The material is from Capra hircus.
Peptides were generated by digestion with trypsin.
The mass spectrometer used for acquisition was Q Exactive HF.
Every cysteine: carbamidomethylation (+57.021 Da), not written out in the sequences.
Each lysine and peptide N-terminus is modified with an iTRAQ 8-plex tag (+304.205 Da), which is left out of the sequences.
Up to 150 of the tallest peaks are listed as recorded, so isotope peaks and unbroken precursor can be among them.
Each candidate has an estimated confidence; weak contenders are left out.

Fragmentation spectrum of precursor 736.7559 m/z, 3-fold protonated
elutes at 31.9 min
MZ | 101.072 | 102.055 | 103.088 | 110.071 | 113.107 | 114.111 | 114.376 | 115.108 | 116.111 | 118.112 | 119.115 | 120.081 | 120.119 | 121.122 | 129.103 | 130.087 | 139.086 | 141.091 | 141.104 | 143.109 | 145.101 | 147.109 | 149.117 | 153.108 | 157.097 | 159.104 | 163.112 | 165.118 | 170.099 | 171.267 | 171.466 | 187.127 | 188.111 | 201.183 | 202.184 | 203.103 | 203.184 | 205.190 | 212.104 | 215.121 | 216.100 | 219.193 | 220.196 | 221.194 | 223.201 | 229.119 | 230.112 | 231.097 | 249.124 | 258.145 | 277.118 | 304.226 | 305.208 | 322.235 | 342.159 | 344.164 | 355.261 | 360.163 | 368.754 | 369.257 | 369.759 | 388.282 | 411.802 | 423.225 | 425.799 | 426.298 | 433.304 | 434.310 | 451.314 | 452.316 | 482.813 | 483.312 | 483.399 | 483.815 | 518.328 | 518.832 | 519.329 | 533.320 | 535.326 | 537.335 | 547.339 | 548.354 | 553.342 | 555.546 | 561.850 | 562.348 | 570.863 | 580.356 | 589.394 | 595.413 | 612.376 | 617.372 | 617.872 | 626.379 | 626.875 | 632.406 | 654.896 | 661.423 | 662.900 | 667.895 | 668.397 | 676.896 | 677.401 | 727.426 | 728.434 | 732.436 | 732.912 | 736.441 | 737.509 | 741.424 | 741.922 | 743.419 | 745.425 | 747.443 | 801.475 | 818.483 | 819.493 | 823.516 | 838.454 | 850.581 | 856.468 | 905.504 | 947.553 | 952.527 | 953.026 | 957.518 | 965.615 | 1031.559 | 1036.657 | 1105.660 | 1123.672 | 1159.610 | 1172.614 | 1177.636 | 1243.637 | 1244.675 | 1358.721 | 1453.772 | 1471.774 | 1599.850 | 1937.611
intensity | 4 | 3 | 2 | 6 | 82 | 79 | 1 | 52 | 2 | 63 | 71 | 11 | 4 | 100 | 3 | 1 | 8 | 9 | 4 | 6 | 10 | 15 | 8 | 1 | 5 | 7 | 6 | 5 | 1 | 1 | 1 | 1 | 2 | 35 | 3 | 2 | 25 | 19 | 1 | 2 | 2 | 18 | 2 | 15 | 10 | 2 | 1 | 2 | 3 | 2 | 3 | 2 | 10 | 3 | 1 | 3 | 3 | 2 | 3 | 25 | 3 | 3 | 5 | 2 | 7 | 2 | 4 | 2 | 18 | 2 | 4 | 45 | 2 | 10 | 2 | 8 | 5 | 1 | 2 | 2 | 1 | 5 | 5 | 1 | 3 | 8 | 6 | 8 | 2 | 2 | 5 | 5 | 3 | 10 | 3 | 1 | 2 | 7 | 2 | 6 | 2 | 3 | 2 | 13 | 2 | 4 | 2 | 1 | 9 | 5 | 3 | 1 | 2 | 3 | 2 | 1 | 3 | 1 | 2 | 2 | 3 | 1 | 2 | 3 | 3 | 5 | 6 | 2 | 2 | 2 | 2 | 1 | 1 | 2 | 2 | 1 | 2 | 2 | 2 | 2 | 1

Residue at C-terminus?
Lysine, K.

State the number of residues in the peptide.
Its length is 11 residues.

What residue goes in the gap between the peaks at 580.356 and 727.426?
Here the gap is 147.070, a match for phenylalanine (F) with its residue mass of 147.068.

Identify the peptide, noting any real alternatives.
{"KIDASQTEFEK": 0.99}

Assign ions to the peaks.
imm(Q) 101.07
imm(E) 102.06
reporter 113.11
reporter 114.11
reporter 115.11
reporter 116.11
reporter 118.11
reporter 119.12
reporter 120.12
reporter 121.12
b1^2 369.26
b1^2 M+1 369.76
b2^2 425.80
b2^2 M+1 426.30
y1-H2O 433.30
y1-H2O M+1 434.31
y1 451.31
y1 M+1 452.32
b3^2 483.31
b3^2 M+1 483.82
b4^2 518.83
b4^2 M+1 519.33
b5-H2O^2 553.34
b5^2 562.35
y2 580.36
b6-H2O^2 617.37
b6-H2O^2 M+1 617.87
b6^2 626.38
b7-H2O^2 667.90
b7-H2O^2 M+1 668.40
b7^2 676.90
b7^2 M+1 677.40
y3 727.43
y3 M+1 728.43
b8-NH3^2 732.91
b8^2 741.42
b8^2 M+1 741.92
y4-H2O 838.45
b2 850.58
y4 856.47
y5 957.52
b3 965.62
b4 1036.66
b5-H2O 1105.66
b5 1123.67
y7 1172.61
y8 1243.64
y10 1471.77